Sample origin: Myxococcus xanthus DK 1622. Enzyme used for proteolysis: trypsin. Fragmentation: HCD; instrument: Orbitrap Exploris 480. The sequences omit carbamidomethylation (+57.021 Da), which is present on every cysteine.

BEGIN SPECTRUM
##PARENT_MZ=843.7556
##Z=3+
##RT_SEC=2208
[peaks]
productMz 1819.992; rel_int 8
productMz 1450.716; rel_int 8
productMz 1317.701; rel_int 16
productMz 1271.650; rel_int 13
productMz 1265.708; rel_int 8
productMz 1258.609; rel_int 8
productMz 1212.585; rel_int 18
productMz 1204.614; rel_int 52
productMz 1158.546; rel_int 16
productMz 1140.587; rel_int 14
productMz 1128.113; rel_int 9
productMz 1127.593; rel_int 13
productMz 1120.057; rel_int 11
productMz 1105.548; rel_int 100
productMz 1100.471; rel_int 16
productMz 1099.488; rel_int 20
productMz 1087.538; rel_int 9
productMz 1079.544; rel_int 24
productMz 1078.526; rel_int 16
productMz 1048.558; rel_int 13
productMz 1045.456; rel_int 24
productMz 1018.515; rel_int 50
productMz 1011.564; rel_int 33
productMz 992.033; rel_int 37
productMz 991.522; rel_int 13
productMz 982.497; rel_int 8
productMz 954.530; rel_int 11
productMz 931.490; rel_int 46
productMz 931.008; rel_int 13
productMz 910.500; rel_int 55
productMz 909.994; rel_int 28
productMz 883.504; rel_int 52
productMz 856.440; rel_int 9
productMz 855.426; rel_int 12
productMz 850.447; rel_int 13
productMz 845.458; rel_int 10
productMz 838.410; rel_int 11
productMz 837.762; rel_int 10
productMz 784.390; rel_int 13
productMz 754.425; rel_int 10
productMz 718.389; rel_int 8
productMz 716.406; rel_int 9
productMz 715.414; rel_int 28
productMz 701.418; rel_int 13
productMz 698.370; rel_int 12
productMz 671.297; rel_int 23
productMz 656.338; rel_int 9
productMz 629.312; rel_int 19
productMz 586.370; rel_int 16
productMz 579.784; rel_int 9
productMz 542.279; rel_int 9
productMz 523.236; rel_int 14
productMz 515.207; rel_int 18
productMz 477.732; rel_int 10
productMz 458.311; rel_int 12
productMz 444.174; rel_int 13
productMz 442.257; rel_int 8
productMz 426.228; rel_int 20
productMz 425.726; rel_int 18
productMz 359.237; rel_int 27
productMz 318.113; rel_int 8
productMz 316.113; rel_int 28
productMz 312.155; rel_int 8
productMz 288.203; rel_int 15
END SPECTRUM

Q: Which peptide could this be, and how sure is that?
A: DEAQAGVLADELLVSSSEEQVALR (90%)

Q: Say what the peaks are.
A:
* 288.203 = y2
* 316.113 = b3
* 359.237 = y3
* 444.174 = b4
* 458.311 = y4
* 515.207 = b5
* 586.370 = y5
* 671.297 = b7
* 698.370 = y6-17
* 715.414 = y6
* 784.390 = b8
* 837.762 = parent-18^3+
* 838.410 = b9-17
* 855.426 = b9
* 931.490 = y8
* 1018.515 = y9
* 1087.538 = y10-18
* 1099.488 = b11
* 1105.548 = y10
* 1204.614 = y11
* 1212.585 = b12
* 1317.701 = y12

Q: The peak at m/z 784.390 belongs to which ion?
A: Assignment for m/z 784.390: b8, i.e. the first 8 residues (DEAQAGVL), charge 1+.

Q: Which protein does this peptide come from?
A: Polyketide synthase (MXAN_4528, Q1D3S7), residues 1410 to 1433.

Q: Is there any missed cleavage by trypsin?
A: Missed sites: 0.